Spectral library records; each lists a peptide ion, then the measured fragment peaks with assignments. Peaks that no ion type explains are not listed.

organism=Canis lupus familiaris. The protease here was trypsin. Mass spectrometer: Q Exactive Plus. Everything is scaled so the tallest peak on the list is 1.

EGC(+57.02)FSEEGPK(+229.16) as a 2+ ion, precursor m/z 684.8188
102.055   0.088 <a1>, 120.081   0.579 <imm(F)>, 133.043   0.811 <imm(C(cam))>, 169.061   0.253 <b2-H2O>, 187.071   0.052 <b2>, 217.080   0.088 <int. SE>
218.059   0.101 <int. GC(+57.02)>, 230.170   0.437 <cleaved tag>, 235.107   0.079 <int. FS>, 280.111   0.169 <int. C(+57.02)F-CO>, 308.108   0.063 <int. C(+57.02)F>, 319.105   0.061 <a3>
329.091   0.854 <b3-H2O>, 347.102   0.369 <b3>, 376.275   0.308 <y1>, 473.328   0.597 <y2>, 530.350   1.000 <y3>, 641.381   0.162 <y4-H2O>
659.392   0.458 <y4>, 770.426   0.096 <y5-H2O>, 788.434   0.251 <y5>, 857.453   0.067 <y6-H2O>, 875.467   0.464 <y6>, 1022.535   0.149 <y7>
Probability correct: 0.99

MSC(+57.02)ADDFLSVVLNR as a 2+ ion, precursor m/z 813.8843
104.053   0.478 <imm(M)>, 120.081   0.304 <imm(F)>, 133.043   1.000 <imm(C(cam))>, 158.092   0.084 <y1-NH3>, 175.119   0.531 <y1>, 191.085   0.218 <a2>
204.080   0.328 <int. C(+57.02)A-CO>, 219.080   0.150 <b2>, 232.075   0.240 <int. C(+57.02)A>, 248.070   0.256 <int. SC(+57.02)>, 272.135   0.252 <y2-NH3>, 286.176   0.131 <int. SVV>
289.162   0.258 <y2>, 319.107   0.108 <int. SC(+57.02)A>, 347.102   0.250 <int. C(+57.02)AD>, 361.099   0.430 <b3-H2O>, 378.129   0.093 <int. DDF>, 379.109   0.123 <b3>
385.218   0.129 <y3-NH3>, 402.246   0.429 <y3>, 434.134   0.089 <int. SC(+57.02)AD>, 462.129   0.209 <int. C(+57.02)ADD>, 501.314   0.446 <y4>, 600.382   0.245 <y5>
687.414   0.935 <y6>, 800.498   0.576 <y7>, 947.567   0.550 <y8>, 1062.593   0.393 <y9>, 1177.620   0.566 <y10>, 1248.660   0.398 <y11>
1408.687   0.106 <y12>
Probability correct: 0.99

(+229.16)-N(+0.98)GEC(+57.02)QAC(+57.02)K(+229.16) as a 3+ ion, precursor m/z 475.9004
101.071   0.370 <imm(Q)>, 102.055   0.098 <imm(E)>, 133.043   0.423 <imm(C(cam))>, 230.170   0.671 <cleaved tag>, 268.655   0.081 <y2²⁺>, 345.196   0.173 <b1>
376.275   1.000 <y1>, 402.217   0.151 <b2>, 503.265   0.103 <a3>, 531.261   0.432 <b3>, 536.306   0.445 <y2>, 607.343   0.207 <y3>
691.285   0.095 <b4>
Probability correct: 0.99

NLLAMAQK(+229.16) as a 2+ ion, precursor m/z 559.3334
101.071   0.089 <imm(Q)>, 104.053   0.107 <imm(M)>, 157.133   0.047 <int. LA-CO>, 175.090   0.065 <int. AM-CO>, 185.129   0.095 <int. LA>, 200.139   1.000 <a2>
203.086   0.068 <int. AM>, 228.134   0.555 <b2>, 230.170   0.667 <cleaved tag>, 323.208   0.072 <b3-H2O>, 324.191   0.060 <b3-NH3>, 341.218   0.396 <b3>
376.276   0.690 <y1>, 412.255   0.067 <b4>, 487.308   0.091 <y2-NH3>, 504.334   0.333 <y2>, 575.372   0.473 <y3>, 706.411   0.346 <y4>
777.448   0.396 <y5>, 890.531   0.120 <y6>
Probability correct: 0.99